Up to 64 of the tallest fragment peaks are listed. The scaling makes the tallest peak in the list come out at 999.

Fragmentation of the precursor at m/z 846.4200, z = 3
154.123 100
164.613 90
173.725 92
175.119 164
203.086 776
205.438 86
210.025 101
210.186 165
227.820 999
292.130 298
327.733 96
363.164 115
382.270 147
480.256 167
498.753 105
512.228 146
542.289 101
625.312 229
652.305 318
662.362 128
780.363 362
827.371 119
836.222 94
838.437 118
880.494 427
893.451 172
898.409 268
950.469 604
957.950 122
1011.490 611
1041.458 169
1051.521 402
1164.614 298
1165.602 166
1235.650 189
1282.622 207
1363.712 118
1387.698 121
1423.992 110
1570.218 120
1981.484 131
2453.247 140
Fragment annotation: y1 +R (175.12), y4 +FTG (480.26), y6 +GD (652.31), y7 +Q (780.36), y8 +I (893.45), y9 +G (950.47), y10 +T (1051.52), y11 +L (1164.61), y12 +A (1235.65), y13 +Q (1363.71), b5 (512.23), b6 +I (625.31), b8 +SD (827.37), b9 +A (898.41), b10 +I (1011.49), internal YQ (292.13), internal YQA (363.16)
Hits:
* TAAHMISDAIYQALTGIQGDFTGR (confidence 99%)
Modified residues: none
Theoretical neutral mass: 2536.2380 Da
Mass error: +0.1 ppm
Bonds covered: 15 of 23
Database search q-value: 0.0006

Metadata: For digestion, trypsin was used. Instrument for these spectra: Orbitrap Exploris 240.